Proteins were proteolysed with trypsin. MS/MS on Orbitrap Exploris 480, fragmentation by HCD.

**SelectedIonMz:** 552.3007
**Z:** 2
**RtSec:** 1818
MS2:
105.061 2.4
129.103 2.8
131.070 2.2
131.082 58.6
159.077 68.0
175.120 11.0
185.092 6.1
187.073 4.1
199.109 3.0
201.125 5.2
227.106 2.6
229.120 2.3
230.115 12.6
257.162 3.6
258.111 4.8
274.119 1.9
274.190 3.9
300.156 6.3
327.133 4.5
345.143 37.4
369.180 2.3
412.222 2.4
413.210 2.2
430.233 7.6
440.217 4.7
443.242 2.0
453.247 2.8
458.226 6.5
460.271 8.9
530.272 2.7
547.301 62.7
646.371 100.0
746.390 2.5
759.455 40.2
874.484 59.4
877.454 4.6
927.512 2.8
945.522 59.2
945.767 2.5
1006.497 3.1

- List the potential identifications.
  {"SAADIVSWVR": "99%"}

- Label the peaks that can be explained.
  - 646.371: y5
- 159.077: b2
- 547.301: y4
- 874.484: y7
- 945.522: y8
- 131.082: a2
- 759.455: y6
- 345.143: b4
- 230.115: b3
- 175.120: y1
- 460.271: y3
- 430.233: a5
- 458.226: b5
- 300.156: internal-ADI
- 201.125: internal-DI-CO
- 258.111: internal-AAD
- 440.217: b5-H2O
- 327.133: b4-H2O
- 187.073: internal-AD
- 274.190: y2
- 257.162: y2-NH3
- 927.512: y8-H2O
- 530.272: y4-NH3
- 229.120: internal-DI
- 443.242: y3-NH3
- 274.119: internal-SW

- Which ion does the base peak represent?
  m/z 646.371 is identified as y5, representing the last 5 residues (VSWVR), charge 1+.